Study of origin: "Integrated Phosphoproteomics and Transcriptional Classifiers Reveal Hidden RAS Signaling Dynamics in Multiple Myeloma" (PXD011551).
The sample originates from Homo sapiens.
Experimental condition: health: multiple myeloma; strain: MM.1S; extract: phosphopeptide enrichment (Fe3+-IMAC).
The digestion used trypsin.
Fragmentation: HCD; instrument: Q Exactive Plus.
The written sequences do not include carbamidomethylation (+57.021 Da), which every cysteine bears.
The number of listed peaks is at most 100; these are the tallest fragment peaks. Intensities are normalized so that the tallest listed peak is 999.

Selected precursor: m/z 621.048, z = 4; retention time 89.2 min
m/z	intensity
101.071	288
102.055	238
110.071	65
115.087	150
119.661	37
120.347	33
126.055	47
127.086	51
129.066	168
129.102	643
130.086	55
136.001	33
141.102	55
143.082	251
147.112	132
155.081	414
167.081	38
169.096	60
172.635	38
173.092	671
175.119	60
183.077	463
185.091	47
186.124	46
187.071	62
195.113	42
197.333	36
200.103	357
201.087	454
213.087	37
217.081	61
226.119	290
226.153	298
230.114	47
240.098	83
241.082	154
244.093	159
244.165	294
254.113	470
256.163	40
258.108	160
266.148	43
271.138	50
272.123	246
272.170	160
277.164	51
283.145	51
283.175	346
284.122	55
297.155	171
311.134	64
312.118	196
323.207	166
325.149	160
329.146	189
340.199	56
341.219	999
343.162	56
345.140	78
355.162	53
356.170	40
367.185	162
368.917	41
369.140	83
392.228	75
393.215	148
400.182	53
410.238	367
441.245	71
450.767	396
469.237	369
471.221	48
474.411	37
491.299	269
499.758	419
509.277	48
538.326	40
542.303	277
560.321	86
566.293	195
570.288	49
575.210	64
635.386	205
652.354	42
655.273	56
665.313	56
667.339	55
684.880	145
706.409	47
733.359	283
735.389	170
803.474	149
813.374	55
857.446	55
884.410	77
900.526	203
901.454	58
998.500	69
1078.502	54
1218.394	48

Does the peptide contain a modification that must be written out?
Affirmative: phosphorylation on S22.

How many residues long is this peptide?
Number of residues: 25.

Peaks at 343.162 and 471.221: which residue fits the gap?
The two peaks differ by 128.059; this matches glutamine (Q), residue mass 128.059.

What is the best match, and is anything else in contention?
EAAAQEAGADTPGKGEPPAPKS(+79.97)PPK
Certainty: secure, 99%
Other possibilities: none

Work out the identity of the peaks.
101.071 -> imm Q, 102.055 -> a1, 115.087 -> internal-AA-CO, 127.086 -> internal-PG-CO, 129.066 -> internal-AG, 129.102 -> y1-H2O, 130.086 -> y1-NH3, 141.102 -> internal-PA-CO, 143.082 -> internal-AA, 147.112 -> y1, 155.081 -> internal-PG, 169.096 -> internal-PA, 173.092 -> a2, 183.077 -> b2-H2O, 186.124 -> internal-GK, 187.071 -> internal-AD, 195.113 -> internal-PP, 200.103 -> internal-AQ, 201.087 -> b2, 217.081 -> internal-DT, 226.153 -> y2-H2O, 230.114 -> internal-QE-CO, 240.098 -> internal-QE-H2O, 244.093 -> internal-GAD, 244.165 -> y2, 254.113 -> b3-H2O, 258.108 -> internal-QE, 266.148 -> internal-PPA, 271.138 -> internal-AAQ, 272.123 -> b3, 283.175 -> internal-PGK, 284.122 -> internal-GEP, 311.134 -> internal-AQE-H2O, 323.207 -> y3-H2O, 325.149 -> b4-H2O, 329.146 -> internal-AQE, 340.199 -> internal-PGKG, 341.219 -> y3, 343.162 -> b4, 345.140 -> internal-GADT, 367.185 -> y6(2+), 400.182 -> internal-AAQE, 410.238 -> y4-H3PO4, 450.767 -> y9-H3PO4(2+), 469.237 -> internal-PGKGE, 471.221 -> b5, 491.299 -> internal-PPAPK, 499.758 -> y9(2+), 566.293 -> internal-PGKGEP, 635.386 -> y6-H3PO4, 684.880 -> y14-H3PO4(2+), 733.359 -> y6, 803.474 -> y8-H3PO4, 900.526 -> y9-H3PO4, 901.454 -> y8, 998.500 -> y9

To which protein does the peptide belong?
Formin-like protein 1 (FMNL1, O95466), residues 1010 to 1034.